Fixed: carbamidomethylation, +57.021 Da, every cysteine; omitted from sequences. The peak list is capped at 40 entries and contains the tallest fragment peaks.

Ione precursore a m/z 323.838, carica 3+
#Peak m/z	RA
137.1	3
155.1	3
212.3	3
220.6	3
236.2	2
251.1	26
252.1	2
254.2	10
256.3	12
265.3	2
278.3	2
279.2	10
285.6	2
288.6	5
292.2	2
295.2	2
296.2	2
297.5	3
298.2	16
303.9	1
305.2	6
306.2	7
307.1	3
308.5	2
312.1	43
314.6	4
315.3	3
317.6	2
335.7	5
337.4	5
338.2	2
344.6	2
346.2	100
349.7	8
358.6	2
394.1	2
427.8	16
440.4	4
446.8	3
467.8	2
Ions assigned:
155.1 y1 +K[+8.0142]
254.2 y2 +V
440.4 y3 +W
346.2 y5++ +DK[+8.0142]
427.8 y6++ +Y
279.2 b2 +DY
349.7 b5-H2O++
251.1 a2
Best match: DYDK[+8.0142]WVK[+8.0142]
Est. probability: 99%
Backbone bonds with an ion: 5 of 6
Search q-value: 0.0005
From protein: Probable quinol oxidase subunit 2 (qoxA, Q99V36)
Location: 221-227
Residues whose order the peaks leave open: D3-K4

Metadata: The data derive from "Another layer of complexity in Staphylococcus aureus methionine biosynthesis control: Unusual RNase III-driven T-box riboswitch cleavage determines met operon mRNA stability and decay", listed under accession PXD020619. The sample derives from Staphylococcus aureus subsp. aureus str. Newman. The protease used was trypsin. The peptide ions were fragmented by CID. Fragment tolerance: 0.5 m/z.